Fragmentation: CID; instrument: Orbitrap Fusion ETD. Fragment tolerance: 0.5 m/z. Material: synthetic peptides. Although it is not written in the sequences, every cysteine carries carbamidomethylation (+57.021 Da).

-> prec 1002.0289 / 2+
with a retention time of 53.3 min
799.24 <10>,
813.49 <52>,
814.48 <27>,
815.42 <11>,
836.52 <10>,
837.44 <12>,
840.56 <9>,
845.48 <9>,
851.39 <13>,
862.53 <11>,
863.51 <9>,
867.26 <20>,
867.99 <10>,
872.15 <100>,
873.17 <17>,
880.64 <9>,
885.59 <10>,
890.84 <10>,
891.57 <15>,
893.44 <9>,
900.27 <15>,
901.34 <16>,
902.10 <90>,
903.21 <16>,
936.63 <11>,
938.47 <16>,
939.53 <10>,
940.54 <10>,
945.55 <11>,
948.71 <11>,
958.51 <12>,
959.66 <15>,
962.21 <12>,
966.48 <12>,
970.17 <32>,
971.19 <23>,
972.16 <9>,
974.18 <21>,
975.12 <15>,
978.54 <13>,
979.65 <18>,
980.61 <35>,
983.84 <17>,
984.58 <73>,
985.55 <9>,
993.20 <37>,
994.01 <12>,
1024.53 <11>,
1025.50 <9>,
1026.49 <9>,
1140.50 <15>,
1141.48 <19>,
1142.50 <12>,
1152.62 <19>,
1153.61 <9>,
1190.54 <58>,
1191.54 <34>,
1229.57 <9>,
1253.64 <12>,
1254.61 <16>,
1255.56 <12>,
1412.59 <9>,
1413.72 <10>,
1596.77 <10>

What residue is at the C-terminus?
Tryptophan, W.

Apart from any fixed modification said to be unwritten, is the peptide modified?
No.

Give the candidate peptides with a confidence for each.
IFPIKDVPLETDDLTTW
Estimated confidence: 0.90
Alternatives: none in contention

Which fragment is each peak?
- 813.49: b7
- 814.48: b7 M+1
- 851.39: y7
- 872.15: y15(2+)
- 893.44: b8-17
- 945.55: y16(2+)
- 980.61: y8
- 993.20: precursor-18(2+)
- 1152.62: b10
- 1153.61: b10 M+1
- 1190.54: y10
- 1191.54: y10 M+1
- 1253.64: b11
- 1596.77: b14

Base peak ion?
That's y15(2+) at m/z 872.15, in other words the last 15 residues (PIKDVPLETDDLTTW), charge 2+.

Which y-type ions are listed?
y7, y8, y10, y15 and y16.